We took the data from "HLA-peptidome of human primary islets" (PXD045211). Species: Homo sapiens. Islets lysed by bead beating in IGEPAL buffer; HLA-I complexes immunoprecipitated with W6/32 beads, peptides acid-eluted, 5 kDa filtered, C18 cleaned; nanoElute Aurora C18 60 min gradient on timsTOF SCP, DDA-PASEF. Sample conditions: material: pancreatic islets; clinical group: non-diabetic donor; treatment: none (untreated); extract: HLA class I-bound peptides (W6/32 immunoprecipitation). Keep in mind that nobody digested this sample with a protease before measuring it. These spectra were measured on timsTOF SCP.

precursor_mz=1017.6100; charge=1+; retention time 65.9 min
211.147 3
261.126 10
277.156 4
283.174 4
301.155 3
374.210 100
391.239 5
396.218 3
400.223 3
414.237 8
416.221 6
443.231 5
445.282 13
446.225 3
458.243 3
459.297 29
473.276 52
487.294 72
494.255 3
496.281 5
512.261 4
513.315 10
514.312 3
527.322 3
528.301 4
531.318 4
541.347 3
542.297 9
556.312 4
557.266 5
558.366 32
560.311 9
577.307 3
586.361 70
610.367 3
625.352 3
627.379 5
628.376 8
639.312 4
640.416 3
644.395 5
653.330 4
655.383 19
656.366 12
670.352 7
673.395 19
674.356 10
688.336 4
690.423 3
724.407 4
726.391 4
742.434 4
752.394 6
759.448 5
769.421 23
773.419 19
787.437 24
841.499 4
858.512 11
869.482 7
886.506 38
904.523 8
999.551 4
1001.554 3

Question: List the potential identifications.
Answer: LPYLVSNVI
Estimated confidence: very high
Other contenders: none in contention

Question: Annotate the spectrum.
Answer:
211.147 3 b2
261.126 10 internal PY
277.156 4 internal YL
283.174 4 unassigned
301.155 3 internal VSN
374.210 100 b3
391.239 5 unassigned
396.218 3 unassigned
400.223 3 internal VSNV
414.237 8 y4-H2O
416.221 6 unassigned
443.231 5 unassigned
445.282 13 unassigned
446.225 3 unassigned
458.243 3 unassigned
459.297 29 a4
473.276 52 internal PYLV
487.294 72 b4
494.255 3 unassigned
496.281 5 unassigned
512.261 4 unassigned
513.315 10 unassigned
514.312 3 unassigned
527.322 3 unassigned
528.301 4 unassigned
531.318 4 y5
541.347 3 unassigned
542.297 9 unassigned
556.312 4 unassigned
557.266 5 unassigned
558.366 32 a5
560.311 9 internal PYLVS
577.307 3 unassigned
586.361 70 b5
610.367 3 unassigned
625.352 3 unassigned
627.379 5 y6-NH3
628.376 8 unassigned
639.312 4 unassigned
640.416 3 unassigned
644.395 5 y6
653.330 4 unassigned
655.383 19 b6-H2O
656.366 12 unassigned
670.352 7 unassigned
673.395 19 b6
674.356 10 internal PYLVSN
688.336 4 unassigned
690.423 3 unassigned
724.407 4 unassigned
726.391 4 unassigned
742.434 4 unassigned
752.394 6 unassigned
759.448 5 a7
769.421 23 b7-H2O
773.419 19 unassigned
787.437 24 b7
841.499 4 unassigned
858.512 11 a8
869.482 7 b8-NH3
886.506 38 b8
904.523 8 y8
999.551 4 unassigned
1001.554 3 unassigned

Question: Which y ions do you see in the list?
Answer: y5, y6 and y8.

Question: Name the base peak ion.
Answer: m/z 374.210 corresponds to b3, i.e. the first 3 residues (LPY), charge 1+.